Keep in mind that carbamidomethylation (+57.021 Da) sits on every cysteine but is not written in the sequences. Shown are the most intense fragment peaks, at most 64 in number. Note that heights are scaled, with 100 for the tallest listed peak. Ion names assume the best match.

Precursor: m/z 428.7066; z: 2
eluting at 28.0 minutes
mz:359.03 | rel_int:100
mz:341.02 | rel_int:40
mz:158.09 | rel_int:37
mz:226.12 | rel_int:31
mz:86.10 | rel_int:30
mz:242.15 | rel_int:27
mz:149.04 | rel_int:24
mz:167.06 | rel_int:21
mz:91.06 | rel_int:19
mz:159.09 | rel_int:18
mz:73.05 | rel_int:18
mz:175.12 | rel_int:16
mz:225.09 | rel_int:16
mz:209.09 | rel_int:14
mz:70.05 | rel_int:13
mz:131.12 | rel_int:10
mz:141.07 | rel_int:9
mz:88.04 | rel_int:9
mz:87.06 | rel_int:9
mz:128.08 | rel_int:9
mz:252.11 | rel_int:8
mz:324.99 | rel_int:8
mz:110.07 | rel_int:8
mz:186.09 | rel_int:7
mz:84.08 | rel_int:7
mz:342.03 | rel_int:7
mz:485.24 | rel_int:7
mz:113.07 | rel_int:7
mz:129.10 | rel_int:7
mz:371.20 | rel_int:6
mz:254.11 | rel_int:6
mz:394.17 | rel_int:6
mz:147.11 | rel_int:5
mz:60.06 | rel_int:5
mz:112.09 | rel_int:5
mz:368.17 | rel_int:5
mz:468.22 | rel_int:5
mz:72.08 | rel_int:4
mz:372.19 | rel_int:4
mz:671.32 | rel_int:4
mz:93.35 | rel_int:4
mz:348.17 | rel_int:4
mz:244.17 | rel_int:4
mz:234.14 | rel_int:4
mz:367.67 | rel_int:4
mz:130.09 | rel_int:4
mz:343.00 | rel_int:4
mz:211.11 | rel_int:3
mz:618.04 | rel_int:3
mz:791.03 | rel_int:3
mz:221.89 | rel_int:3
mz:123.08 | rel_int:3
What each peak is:
147.11	y1 +K
234.14	y2 +S
371.20	y3 +H
485.24	y4 +N
671.32	y5 +W
186.09	b2 +NA
130.09	y1-NH3
468.22	y4-NH3
87.06	a1
158.09	a2
84.08	immonium K-NH3
110.07	immonium H
159.09	immonium W
Interpretation: NAWNHSK
Probability: 0.99
Chemical formula: C37H53N13O11; Error: -0.1 ppm; Explained intensity: 19%; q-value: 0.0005; Protein: Glutamyl-tRNA(Gln) amidotransferase subunit A (gatA, Q97SE6); Location: 141-147; Residues whose order the peaks leave open: N1-A2

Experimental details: The study covers Streptococcus pneumoniae TIGR4 and Streptococcus pneumoniae D39. Proteins were subjected to digestion with trypsin. These spectra were measured on Q Exactive HF.